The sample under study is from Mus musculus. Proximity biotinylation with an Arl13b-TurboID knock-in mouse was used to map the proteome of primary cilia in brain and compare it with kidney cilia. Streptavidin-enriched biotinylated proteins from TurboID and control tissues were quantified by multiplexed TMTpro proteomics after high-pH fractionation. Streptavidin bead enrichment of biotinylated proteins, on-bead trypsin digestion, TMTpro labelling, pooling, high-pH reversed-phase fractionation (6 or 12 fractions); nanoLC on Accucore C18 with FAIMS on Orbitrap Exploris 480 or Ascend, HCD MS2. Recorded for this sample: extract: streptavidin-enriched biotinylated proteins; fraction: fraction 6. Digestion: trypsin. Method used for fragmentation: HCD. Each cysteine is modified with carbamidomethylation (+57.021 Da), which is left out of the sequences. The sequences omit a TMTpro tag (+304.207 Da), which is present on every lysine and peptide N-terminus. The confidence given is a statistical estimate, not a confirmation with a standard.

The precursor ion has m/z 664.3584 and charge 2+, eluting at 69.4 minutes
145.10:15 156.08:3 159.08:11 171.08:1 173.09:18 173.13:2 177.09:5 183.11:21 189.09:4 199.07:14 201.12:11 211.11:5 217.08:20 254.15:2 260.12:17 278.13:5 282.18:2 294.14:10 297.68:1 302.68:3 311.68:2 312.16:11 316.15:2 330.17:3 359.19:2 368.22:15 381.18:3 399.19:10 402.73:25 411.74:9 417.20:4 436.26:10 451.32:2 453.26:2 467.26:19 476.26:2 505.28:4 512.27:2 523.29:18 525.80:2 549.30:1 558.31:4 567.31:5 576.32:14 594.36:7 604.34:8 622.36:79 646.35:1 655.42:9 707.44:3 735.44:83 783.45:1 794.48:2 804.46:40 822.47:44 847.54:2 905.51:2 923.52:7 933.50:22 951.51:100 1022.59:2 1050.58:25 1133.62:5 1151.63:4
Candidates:
- MSVLSEVTAS (prob. 0.99)
Precursor mass error: -0.2 ppm
Backbone bonds with an ion: 8 of 9
Protein match: Armadillo repeat-containing protein 8 (Armc8, Q9DBR3)
Location: 11-20
Precursor neutral mass: 1326.702 Da
Peptide ends: one end was not made by the enzyme
Fragment matches:
145.10 15 internal TA-CO
156.08 3 unassigned
159.08 11 y2-H2O
171.08 1 unassigned
173.09 18 internal TA
173.13 2 internal LS-CO
177.09 5 y2
183.11 21 internal LS-H2O
189.09 4 internal SE-CO
199.07 14 internal SE-H2O
201.12 11 internal LS
211.11 5 unassigned
217.08 20 internal SE
254.15 2 unassigned
260.12 17 y3-H2O
278.13 5 y3
282.18 2 unassigned
294.14 10 unassigned
297.68 1 unassigned
302.68 3 unassigned
311.68 2 unassigned
312.16 11 internal LSE-H2O
316.15 2 internal SEV
330.17 3 internal LSE
359.19 2 y4-H2O
368.22 15 unassigned
381.18 3 unassigned
399.19 10 unassigned
402.73 25 unassigned
411.74 9 unassigned
417.20 4 internal SEVT
436.26 10 b1
451.32 2 unassigned
453.26 2 unassigned
467.26 19 unassigned
476.26 2 unassigned
505.28 4 b2-H2O
512.27 2 unassigned
523.29 18 b2
525.80 2 unassigned
549.30 1 unassigned
558.31 4 unassigned
567.31 5 unassigned
576.32 14 unassigned
594.36 7 a3
604.34 8 b3-H2O
622.36 79 b3
646.35 1 unassigned
655.42 9 unassigned
707.44 3 a4
735.44 83 b4
783.45 1 unassigned
794.48 2 a5
804.46 40 b5-H2O
822.47 44 b5
847.54 2 unassigned
905.51 2 unassigned
923.52 7 a6
933.50 22 b6-H2O
951.51 100 b6
1022.59 2 a7
1050.58 25 b7
1133.62 5 b8-H2O
1151.63 4 b8